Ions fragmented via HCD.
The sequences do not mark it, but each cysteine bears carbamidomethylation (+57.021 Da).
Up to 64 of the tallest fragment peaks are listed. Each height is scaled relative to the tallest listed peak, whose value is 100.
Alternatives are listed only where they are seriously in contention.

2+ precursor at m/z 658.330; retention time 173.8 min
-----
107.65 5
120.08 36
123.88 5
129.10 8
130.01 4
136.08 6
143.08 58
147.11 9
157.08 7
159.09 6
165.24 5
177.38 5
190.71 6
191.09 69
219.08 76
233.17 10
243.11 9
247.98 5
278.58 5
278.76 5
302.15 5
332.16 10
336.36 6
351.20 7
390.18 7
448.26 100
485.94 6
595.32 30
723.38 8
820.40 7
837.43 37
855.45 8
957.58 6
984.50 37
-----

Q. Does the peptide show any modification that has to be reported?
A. None to report.

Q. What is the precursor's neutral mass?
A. 1314.645 Da, where the mass equals 2 times (m/z − 1.00728).

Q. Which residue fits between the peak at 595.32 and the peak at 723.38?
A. Observed 128.06, residue mass 128.06, matched to glutamine (Q).

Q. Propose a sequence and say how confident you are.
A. SMLFNQFPGFK, confident, 99%

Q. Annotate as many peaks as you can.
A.
147.11	y1
351.20	y3
448.26	y4
595.32	y5
723.38	y6
837.43	y7
984.50	y8
219.08	b2
332.16	b3
129.10	y1-H2O
820.40	y7-NH3
191.09	a2
243.11	int(NQ)
302.15	int(FPG)
390.18	int(FNQ)
120.08	imm. F

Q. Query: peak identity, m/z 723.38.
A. The m/z 723.38 peak is y6, meaning the last 6 residues (QFPGFK), charge 1+.

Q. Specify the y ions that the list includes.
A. y1, y3, y4, y5, y6, y7 and y8.